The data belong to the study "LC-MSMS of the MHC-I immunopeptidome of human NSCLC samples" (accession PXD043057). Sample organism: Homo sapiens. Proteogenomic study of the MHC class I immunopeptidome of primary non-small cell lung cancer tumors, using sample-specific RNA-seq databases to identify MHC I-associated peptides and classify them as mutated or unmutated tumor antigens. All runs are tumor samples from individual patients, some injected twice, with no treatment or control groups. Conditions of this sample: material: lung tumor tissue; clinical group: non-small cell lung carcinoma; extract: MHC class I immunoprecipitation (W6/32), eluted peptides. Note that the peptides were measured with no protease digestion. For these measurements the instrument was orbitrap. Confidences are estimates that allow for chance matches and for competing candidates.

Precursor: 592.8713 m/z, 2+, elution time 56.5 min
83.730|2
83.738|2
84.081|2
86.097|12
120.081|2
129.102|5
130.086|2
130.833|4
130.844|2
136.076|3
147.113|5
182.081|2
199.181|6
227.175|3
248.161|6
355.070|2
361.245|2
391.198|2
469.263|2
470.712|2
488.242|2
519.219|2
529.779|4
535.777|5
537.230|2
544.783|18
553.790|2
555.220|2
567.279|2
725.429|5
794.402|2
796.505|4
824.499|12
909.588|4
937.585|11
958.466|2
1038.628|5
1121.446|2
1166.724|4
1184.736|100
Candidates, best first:
1. RVLLGEGVLTK (confidence 40%)
2. RVLIGEGVLTK (confidence 40%)
3. RLQRNRLTK (confidence 5%)
Measured neutral mass: 1183.728 Da
What each peak is for the leading candidate: y1+ (147.11) | y2+ (248.16) | y3+ (361.25) | b7+ (725.43) | b8+ (824.50) | b9+ (937.59) | b10+ (1038.63) | y1-H2O+ (129.10) | y1-NH3+ (130.09) | a8+ (796.51) | a9+ (909.59) | p+ (1184.74) | imm K-NH3 (84.08) | imm L/I (86.10)